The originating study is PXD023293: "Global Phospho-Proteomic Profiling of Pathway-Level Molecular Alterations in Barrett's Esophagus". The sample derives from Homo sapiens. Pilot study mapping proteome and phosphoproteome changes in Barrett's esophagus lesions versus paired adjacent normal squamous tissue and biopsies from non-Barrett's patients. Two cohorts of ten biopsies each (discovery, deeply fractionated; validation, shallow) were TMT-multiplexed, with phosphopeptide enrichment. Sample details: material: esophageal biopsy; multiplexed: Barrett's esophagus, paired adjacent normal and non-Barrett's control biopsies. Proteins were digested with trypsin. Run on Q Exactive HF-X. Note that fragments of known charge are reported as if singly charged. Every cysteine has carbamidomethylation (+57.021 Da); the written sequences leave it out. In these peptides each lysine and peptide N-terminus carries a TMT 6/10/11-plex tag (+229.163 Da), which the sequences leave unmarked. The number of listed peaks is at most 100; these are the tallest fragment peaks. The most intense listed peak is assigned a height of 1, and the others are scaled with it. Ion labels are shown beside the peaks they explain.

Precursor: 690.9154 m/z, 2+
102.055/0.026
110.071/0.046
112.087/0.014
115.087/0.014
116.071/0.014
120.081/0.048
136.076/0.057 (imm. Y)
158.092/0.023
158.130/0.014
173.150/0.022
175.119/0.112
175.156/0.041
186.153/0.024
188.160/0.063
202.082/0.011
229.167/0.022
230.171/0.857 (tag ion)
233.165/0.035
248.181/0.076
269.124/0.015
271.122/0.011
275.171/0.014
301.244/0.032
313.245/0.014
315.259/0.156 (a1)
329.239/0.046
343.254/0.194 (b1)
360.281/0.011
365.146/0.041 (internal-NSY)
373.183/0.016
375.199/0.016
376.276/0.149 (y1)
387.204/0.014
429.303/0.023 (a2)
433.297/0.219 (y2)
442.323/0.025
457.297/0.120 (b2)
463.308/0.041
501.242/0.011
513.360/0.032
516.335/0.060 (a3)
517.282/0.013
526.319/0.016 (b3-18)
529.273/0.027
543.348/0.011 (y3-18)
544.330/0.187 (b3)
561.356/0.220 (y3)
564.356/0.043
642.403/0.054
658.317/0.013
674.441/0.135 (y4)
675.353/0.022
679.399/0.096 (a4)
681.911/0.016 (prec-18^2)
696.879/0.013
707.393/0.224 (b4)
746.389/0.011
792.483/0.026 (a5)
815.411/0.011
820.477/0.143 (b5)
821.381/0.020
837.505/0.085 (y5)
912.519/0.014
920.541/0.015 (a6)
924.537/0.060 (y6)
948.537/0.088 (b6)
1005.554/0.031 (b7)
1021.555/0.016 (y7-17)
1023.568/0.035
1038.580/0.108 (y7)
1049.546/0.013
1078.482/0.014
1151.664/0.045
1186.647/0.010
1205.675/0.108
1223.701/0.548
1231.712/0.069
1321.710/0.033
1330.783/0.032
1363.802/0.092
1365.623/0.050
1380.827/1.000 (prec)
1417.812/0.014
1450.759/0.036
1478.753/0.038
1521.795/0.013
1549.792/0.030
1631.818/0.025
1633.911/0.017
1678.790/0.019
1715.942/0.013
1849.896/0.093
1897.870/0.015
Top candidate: LNSYIQGK
Estimated probability: 99%
Elemental formula: C57[13C]8H107N13[15N]2O17
Calculated monoisotopic mass: 1379.8178 Da
Precursor error: -1.2 ppm
Matched intensity: 63%
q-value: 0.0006
Protein match: Heme-binding protein 2 (HEBP2, Q9Y5Z4)
Protein positions: 69-76
Protein's organism: Homo sapiens
Observed mass: 1379.816 Da
Order not shown by the fragments: none